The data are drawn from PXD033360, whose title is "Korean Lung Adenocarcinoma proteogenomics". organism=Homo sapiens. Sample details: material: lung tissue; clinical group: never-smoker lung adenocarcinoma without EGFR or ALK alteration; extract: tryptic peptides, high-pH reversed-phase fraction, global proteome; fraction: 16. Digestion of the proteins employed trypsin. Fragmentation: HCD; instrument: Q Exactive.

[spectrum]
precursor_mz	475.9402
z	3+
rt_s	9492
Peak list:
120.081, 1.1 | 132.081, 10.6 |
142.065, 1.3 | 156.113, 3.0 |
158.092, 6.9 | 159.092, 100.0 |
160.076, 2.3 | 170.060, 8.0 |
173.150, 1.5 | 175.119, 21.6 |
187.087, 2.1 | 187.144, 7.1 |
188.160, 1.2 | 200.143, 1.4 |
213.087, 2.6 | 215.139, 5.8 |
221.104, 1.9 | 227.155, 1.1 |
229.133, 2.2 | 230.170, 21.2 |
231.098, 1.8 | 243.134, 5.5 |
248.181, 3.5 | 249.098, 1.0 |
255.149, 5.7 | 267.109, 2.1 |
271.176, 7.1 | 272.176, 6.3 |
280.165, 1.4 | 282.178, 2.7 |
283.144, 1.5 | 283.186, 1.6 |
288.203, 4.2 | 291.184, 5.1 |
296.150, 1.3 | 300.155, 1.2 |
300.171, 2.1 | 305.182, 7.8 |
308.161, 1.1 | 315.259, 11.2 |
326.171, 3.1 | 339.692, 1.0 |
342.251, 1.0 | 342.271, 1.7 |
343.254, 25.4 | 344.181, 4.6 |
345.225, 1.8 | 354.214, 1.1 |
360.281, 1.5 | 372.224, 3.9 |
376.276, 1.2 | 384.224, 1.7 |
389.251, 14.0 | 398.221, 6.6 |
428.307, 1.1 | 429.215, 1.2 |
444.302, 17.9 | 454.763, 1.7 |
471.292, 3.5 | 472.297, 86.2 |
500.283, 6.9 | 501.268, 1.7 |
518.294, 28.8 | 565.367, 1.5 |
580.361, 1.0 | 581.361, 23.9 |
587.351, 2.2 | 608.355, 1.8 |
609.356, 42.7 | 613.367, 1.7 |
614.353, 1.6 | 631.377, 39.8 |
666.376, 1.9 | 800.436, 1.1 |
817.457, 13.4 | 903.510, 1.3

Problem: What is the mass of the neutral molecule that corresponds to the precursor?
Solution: Evaluating 3 × (m/z − 1.00728) gives 1424.799 Da.

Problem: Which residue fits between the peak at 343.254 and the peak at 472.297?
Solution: Between the peaks lies a gap of 129.043, matching glutamate (E), for which the residue mass is 129.043.

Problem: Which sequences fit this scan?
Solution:
1. (tmt)-LEHWLETLR (99%)

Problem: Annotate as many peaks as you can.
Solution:
175.12,y1
288.20,y2
389.25,y3
518.29,y4
631.38,y5
817.46,y6
343.25,b1
472.30,b2
609.36,b3
305.18,b3 2+
398.22,b4 2+
454.76,b5 2+
158.09,y1-NH3
271.18,y2-NH3
372.22,y3-NH3
500.28,y4-H2O
501.27,y4-NH3
613.37,y5-H2O
614.35,y5-NH3
800.44,y6-NH3
315.26,a1
444.30,a2
581.36,a3
187.14,internal TL-CO
213.09,internal ET-H2O
215.14,internal TL
231.10,internal ET
243.13,internal LE
249.10,internal EH-H2O
267.11,internal EH
272.18,internal WL-CO
300.17,internal WL
326.17,internal LET-H2O
344.18,internal LET
429.22,internal WLE
159.09,Imm-W
230.17,intact tag